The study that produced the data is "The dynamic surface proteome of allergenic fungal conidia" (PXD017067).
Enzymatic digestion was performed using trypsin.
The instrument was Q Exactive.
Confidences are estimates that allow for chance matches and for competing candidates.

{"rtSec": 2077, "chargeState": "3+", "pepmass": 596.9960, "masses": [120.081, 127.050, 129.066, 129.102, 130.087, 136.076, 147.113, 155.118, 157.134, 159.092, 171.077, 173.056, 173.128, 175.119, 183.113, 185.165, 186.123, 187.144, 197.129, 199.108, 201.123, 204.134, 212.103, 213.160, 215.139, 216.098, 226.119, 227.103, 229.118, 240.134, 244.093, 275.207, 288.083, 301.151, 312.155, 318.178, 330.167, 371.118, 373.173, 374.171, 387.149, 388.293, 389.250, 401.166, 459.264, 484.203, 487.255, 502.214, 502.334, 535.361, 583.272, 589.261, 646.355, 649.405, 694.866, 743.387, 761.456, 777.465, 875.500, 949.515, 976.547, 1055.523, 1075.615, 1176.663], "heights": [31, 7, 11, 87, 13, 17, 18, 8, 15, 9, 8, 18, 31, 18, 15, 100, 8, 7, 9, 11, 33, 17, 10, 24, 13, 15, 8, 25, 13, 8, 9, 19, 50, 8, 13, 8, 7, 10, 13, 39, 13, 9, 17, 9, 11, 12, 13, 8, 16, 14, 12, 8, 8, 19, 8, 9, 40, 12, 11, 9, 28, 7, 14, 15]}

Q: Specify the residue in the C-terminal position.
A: Lysine, symbol K.

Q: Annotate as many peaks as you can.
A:
mz,ion
185.17,a2
129.10,y1-H2O
288.08,GDD internal
761.46,y6
374.17,PEF internal
120.08,imm(F)
976.55,y8
213.16,b2
275.21,y2
147.11,y1
1176.66,y10
1075.62,y9
535.36,y4
387.15,VGDD internal
487.26,PEFI internal
312.16,DLT-H2O internal
130.09,y1-NH3
875.50,y7
388.29,y3
401.17,GDDL internal
330.17,DLT internal

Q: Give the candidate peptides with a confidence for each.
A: IVGDDLTVTNPEFIKK - 0.99

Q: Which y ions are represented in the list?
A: y1, y2, y3, y4, y6, y7, y8, y9 and y10.

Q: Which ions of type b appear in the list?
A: b2.